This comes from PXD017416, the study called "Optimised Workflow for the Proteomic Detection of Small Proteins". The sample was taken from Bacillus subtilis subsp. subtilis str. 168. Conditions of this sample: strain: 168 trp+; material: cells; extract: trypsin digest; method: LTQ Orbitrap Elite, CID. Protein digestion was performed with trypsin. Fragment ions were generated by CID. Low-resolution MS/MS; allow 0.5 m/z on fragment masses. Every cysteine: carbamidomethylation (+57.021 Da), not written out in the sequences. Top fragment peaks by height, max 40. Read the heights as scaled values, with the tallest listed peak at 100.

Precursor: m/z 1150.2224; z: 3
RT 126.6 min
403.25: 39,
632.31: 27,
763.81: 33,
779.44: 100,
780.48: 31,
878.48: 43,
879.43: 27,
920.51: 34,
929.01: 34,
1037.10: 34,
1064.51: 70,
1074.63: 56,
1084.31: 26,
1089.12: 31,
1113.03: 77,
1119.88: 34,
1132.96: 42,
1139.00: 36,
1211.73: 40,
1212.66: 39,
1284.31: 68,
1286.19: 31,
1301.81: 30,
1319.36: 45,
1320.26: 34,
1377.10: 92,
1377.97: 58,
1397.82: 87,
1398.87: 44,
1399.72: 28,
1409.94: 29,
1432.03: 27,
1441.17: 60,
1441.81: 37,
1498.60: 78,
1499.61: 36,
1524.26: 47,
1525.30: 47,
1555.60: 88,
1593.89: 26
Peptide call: IAGVIDKDATFGIYENTDKGEFWVFNDNGGR
Reliability: 90%
Other candidates: none in contention
Precursor mass error: +2.4 ppm
Bond coverage: 14 of 30
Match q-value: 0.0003
From protein: Iron(3+)-hydroxamate-binding protein YxeB (yxeB, P54941)
Position in protein: 178-208
Species: Bacillus subtilis
Measured neutral mass: 3447.645 Da
Order not fixed by the main ion series: I1-A2, G3-V4, D6-K7, A9-I13, Y14-E15, N16-K19, G20-E21, N26-D27, N28-R31
Explained peaks: y4 = 403.25 | y6 = 632.31 | y7 = 779.44 | y8 = 878.48 | y9 = 1064.51 | y10 = 1211.73 | y12 = 1397.82 | y18^2 = 1074.63 | y23^2 = 1319.36 | y24^2 = 1377.10 | y26^2 = 1498.60 | y27^3 = 1037.10 | y29^3 = 1089.12 | b13 = 1301.81 | b15 = 1593.89 | b21^2 = 1119.88 | b23^2 = 1286.19 | y25-18^2 or y25-17^2 = 1432.03 | y7 13C = 780.48 | y8 13C = 879.43 | y12 13C = 1398.87